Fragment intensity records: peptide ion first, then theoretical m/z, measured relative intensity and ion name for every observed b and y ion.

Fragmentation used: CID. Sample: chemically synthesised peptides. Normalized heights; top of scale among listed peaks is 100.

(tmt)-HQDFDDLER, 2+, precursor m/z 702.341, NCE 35
304.1616(2.0) (y2)
367.2291(15.0) (b1)
417.2456(64.0) (y3)
436.7086(2.0) (b5^2+)
494.2221(23.0) (b6^2+)
495.2877(11.0) (b2)
532.2725(72.0) (y4)
550.7642(5.0) (b7^2+)
610.3146(100.0) (b3)
615.2855(8.0) (b8^2+)
647.2995(3.0) (y5)
757.3831(4.0) (b4)
794.3679(81.0) (y6)
872.4100(61.0) (b5)
909.3948(11.0) (y7)
987.4370(67.0) (b6)
1037.4534(12.0) (y8)
1100.5210(6.0) (b7)
1229.5636(23.0) (b8)

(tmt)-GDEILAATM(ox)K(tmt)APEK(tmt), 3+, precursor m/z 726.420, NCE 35
287.1917(5.0) (b1)
301.6892(6.0) (y3^2+)
376.2757(49.0) (y1)
402.2186(72.0) (b2)
505.3183(5.0) (y2)
515.8367(87.0) (y5^2+)
531.2612(52.0) (b3)
589.3544(17.0) (y6^2+)
602.3711(31.0) (y3)
639.8782(34.0) (y7^2+)
644.3453(100.0) (b4)
673.4082(12.0) (y4)
675.3968(41.0) (y8^2+)
710.9153(48.0) (y9^2+)
752.9259(4.0) (b10^2+)
757.4293(83.0) (b5)
767.4574(30.0) (y10^2+)
788.4445(26.0) (b11^2+)
823.9994(42.0) (y11^2+)
828.4664(66.0) (b6)
836.9708(4.0) (b12^2+)
888.5207(73.0) (y12^2+)
899.5035(65.0) (b7)
901.4921(56.0) (b13^2+)
946.0342(11.0) (y13^2+)
1000.5513(29.0) (b8)
1030.6661(47.0) (y5)
1147.5867(7.0) (b9)
1177.7015(6.0) (y6)
1278.7491(6.0) (y7)
1349.7863(3.0) (y8)

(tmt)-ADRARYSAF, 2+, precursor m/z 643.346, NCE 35
237.1234(2.3) (y2)
301.2073(5.7) (b1)
322.1635(2.3) (y5^2+)
400.2404(23.9) (b5^2+)
416.2343(100.0) (b2)
435.7327(39.8) (y7^2+)
481.7721(8.0) (b6^2+)
487.2187(3.4) (y4)
493.2462(6.8) (y8^2+)
525.2881(23.9) (b7^2+)
560.8067(88.6) (b8^2+)
572.3354(13.6) (b3)
714.3569(15.9) (y6)
799.4736(3.4) (b5)
870.4581(83.0) (y7)
985.4850(2.3) (y8)

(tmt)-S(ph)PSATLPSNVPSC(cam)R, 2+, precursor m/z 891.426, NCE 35
335.1496(1.0) (y2)
397.1686(38.0) (b1)
422.1816(1.0) (y3)
458.7189(3.0) (y8^2+)
519.2344(37.0) (y4)
581.2534(1.0) (b3)
601.3033(2.0) (y11^2+)
618.3028(9.0) (y5)
652.2905(3.0) (b4)
732.3458(5.0) (y6)
753.3381(2.0) (b5)
819.3777(4.0) (y7)
866.4222(11.0) (b6)
916.4305(85.0) (y8)
963.4750(1.0) (b7)
1029.5146(23.0) (y9)
1130.5623(22.0) (y10)
1164.5499(3.0) (b9)
1201.5994(12.0) (y11)
1263.6184(20.0) (b10)
1385.6842(100.0) (y13)
1607.7338(1.0) (b13)

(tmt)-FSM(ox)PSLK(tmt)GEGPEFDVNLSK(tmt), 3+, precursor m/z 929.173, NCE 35
463.3078(2.0) (y2)
464.2707(1.0) (b2)
690.4348(2.0) (y4)
726.4020(2.0) (b9^2+)
789.5032(5.0) (y5)
867.9604(1.0) (b12^2+)
908.4749(100.0) (b6)
999.0082(6.0) (b14^2+)
1048.5424(1.0) (b15^2+)
1051.5985(2.0) (y7)
1088.1067(5.0) (y16^2+)
1205.6218(1.0) (b18^2+)
1277.6938(1.0) (y9)
1334.7153(3.0) (y10)

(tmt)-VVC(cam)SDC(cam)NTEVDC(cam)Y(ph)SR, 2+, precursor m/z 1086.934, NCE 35
329.2386(12.0) (b1)
428.3070(17.0) (b2)
505.1806(4.0) (y3)
555.2021(1.0) (y8^2+)
588.3377(13.0) (b3)
665.2113(73.0) (y4)
675.3697(8.0) (b4)
692.2389(4.0) (y10^2+)
780.2382(30.0) (y5)
790.3967(100.0) (b5)
873.2837(1.0) (y13^2+)
879.3066(31.0) (y6)
922.8179(4.0) (y14^2+)
950.4273(9.0) (b6)
1008.3492(20.0) (y7)
1064.4702(26.0) (b7)
1109.3970(11.0) (y8)
1165.5179(9.0) (b8)
1223.4398(7.0) (y9)
1294.5605(36.0) (b9)
1383.4705(26.0) (y10)
1393.6289(26.0) (b10)
1498.4974(7.0) (y11)
1508.6559(75.0) (b11)
1585.5294(10.0) (y12)
1668.6865(3.0) (b12)
1745.5601(6.0) (y13)
1844.6285(17.0) (y14)
1911.7162(1.0) (b13)
1998.7482(4.0) (b14)

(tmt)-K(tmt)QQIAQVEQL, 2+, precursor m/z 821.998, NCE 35
514.3369(12.0) (b5^2+)
578.3661(59.0) (b6^2+)
587.4281(6.0) (b1)
616.3301(1.0) (y5)
627.9003(39.0) (b7^2+)
687.3672(2.0) (y6)
692.4216(64.0) (b8^2+)
715.4867(4.0) (b2)
756.4509(100.0) (b9^2+)
843.5453(7.0) (b3)
928.5098(3.0) (y8)
956.6293(15.0) (b4)
1027.6664(15.0) (b5)
1155.7250(13.0) (b6)
1254.7935(10.0) (b7)
1383.8361(7.0) (b8)

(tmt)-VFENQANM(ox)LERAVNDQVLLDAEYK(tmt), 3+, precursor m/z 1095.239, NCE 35
376.2757(12.5) (y1)
539.3391(25.0) (y2)
540.8105(6.2) (y7^2+)
605.3496(12.5) (b3)
668.3817(12.5) (y3)
739.4188(87.5) (y4)
847.4511(6.2) (b5)
854.4457(31.2) (y5)
874.4536(12.5) (b13^2+)
932.0123(31.2) (y14^2+)
967.5298(25.0) (y6)
988.9885(50.0) (b15^2+)
1032.5311(6.2) (b7)
1053.0178(31.2) (b16^2+)
1080.6139(25.0) (y7)
1102.5520(12.5) (b17^2+)
1126.5934(12.5) (y17^2+)
1159.0940(31.2) (b18^2+)
1179.5665(12.5) (b8)
1183.6147(18.8) (y18^2+)
1215.6361(25.0) (b19^2+)
1273.1495(100.0) (b20^2+)
1307.7408(62.5) (y9)
1308.6681(56.2) (b21^2+)
1340.1841(12.5) (y21^2+)
1373.1895(18.8) (b22^2+)
1404.7054(12.5) (y22^2+)
1421.6932(12.5) (b10)
1422.7678(18.8) (y10)
1454.7211(12.5) (b23^2+)
1478.2396(25.0) (y23^2+)
1536.8107(12.5) (y11)

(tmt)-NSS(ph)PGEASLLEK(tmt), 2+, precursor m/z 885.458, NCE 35
344.2131(5.0) (b1)
376.2757(13.0) (y1)
431.2452(3.0) (b2)
505.3183(7.0) (y2)
586.8398(2.0) (y9^2+)
598.2435(3.0) (b3)
618.4024(8.0) (y3)
713.8550(1.0) (y11^2+)
731.4865(5.0) (y4)
752.3177(3.0) (b5)
818.5185(30.0) (y5)
889.5556(6.0) (y6)
952.3975(6.0) (b7)
1018.5982(4.0) (y7)
1075.6196(2.0) (y8)
1172.6724(100.0) (y9)
1265.5977(3.0) (b10)
1394.6403(5.0) (b11)
1426.7028(2.0) (y11)

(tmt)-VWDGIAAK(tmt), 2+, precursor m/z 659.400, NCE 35
329.2386(24.0) (b1)
376.2757(18.0) (y1)
402.2448(2.0) (y6^2+)
447.3128(17.0) (y2)
515.3179(10.0) (b2)
518.3500(27.0) (y3)
630.3448(96.0) (b3)
631.4340(47.0) (y4)
687.3663(13.0) (b4)
688.4555(100.0) (y5)
800.4504(16.0) (b5)
803.4824(17.0) (y6)
871.4875(12.0) (b6)
942.5247(7.0) (b7)
989.5618(39.0) (y7)